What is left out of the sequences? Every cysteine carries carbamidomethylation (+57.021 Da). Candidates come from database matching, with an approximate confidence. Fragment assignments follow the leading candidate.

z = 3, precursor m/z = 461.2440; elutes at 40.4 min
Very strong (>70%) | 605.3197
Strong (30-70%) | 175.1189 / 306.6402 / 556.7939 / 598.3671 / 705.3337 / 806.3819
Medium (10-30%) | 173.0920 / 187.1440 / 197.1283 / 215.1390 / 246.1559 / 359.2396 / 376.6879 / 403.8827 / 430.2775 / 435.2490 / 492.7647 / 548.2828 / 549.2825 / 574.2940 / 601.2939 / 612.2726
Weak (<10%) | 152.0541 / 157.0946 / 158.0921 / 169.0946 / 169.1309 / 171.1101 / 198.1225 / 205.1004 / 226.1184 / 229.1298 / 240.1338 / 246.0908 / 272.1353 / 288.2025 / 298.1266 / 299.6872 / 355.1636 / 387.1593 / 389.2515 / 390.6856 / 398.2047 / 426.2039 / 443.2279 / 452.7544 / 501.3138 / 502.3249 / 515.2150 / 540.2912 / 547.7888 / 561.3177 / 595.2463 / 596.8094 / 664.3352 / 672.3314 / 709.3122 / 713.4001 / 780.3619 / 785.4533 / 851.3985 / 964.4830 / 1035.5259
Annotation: 158.0921 is y1-NH3; 173.0920 is b2; 175.1189 is y1; 198.1225 is int(PQ-CO); 226.1184 is int(PQ); 229.1298 is y2-NH3; 240.1338 is int(PAA); 246.1559 is y2; 272.1353 is int(DR); 299.6872 is y6²⁺; 355.1636 is int(DPAA); 359.2396 is y3; 387.1593 is int(DRD); 398.2047 is b4; 403.8827 is y11³⁺; 430.2775 is y4; 435.2490 is y8²⁺; 492.7647 is y9²⁺; 501.3138 is y5; 547.7888 is y10-H2O²⁺; 548.2828 is y10-NH3²⁺; 556.7939 is y10²⁺; 596.8094 is y11-NH3²⁺; 598.3671 is y6; 605.3197 is y11²⁺; 612.2726 is int(PQDRD); 713.4001 is y7
Top candidate: TAPQDRDPAAIAR
Probability: 0.99
Molecular formula: C57H96N20O20; Monoisotopic mass: 1380.7110 Da; Precursor mass error: -0.6 ppm; Matched intensity: 58%; Cleavages seen: 11 of 12; Protein match: Glutathione S-transferase family protein (SPO1343, Q5LTS0); Organism: Ruegeria pomeroyi

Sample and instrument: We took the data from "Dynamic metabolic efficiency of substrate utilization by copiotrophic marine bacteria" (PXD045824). The study covers Alteromonas macleodii and Ruegeria pomeroyi DSS-3. Digestion enzyme: trypsin. Measurements were performed with Orbitrap Fusion as the instrument.